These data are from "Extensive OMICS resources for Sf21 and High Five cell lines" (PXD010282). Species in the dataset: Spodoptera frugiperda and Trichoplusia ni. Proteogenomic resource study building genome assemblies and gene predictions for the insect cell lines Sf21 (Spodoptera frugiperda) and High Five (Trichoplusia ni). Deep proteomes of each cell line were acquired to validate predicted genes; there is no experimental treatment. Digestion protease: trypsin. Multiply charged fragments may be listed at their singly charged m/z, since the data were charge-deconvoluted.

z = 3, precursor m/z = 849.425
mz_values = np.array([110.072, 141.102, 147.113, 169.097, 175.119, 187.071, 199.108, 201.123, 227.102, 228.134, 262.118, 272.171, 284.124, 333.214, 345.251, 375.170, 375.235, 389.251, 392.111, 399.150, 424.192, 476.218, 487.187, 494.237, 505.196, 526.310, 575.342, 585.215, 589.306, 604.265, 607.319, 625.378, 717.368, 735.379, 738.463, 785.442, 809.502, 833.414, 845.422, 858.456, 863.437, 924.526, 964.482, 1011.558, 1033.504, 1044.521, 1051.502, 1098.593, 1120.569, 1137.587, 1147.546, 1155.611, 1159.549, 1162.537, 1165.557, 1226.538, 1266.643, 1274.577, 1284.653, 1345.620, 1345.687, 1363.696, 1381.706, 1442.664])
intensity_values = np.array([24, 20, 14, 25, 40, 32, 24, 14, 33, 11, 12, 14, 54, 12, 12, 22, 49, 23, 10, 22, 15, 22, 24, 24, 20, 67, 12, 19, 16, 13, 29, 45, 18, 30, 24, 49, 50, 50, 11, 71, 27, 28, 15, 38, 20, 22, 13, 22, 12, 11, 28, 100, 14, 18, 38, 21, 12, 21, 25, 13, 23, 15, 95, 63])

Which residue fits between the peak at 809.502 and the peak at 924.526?
The peaks are 115.024 apart, matching aspartate (D) with residue mass 115.027.

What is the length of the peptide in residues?
23 residues in total.

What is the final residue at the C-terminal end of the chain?
It is arginine (R).

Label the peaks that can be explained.
175.119 y1; 389.251 y3; 526.310 y4; 625.378 y5; 738.463 y6; 809.502 y7; 924.526 y8; 1011.558 y9; 1098.593 y10; 1155.611 y11; 1284.653 y12; 1381.706 y13; 494.237 b4; 607.319 b5; 735.379 b6; 863.437 b7; 964.482 b8; 1165.557 b10; 1266.643 y12-H2O; 1363.696 y13-H2O; 833.414 y16-H2O 2+; 589.306 b5-H2O; 717.368 b6-H2O; 845.422 b7-H2O; 1033.504 b9-H2O; 1147.546 b10-H2O; 201.123 a2; 187.071 internal-EG; 199.108 internal-PE-CO; 227.102 internal-PE; 228.134 internal-VQ; 284.124 internal-PEG; 110.072 immonium H

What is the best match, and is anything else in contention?
EVQHLQQTSNPEGSSDALVHTLR [almost certain, 99%]

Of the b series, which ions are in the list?
b4, b5, b6, b7, b8 and b10.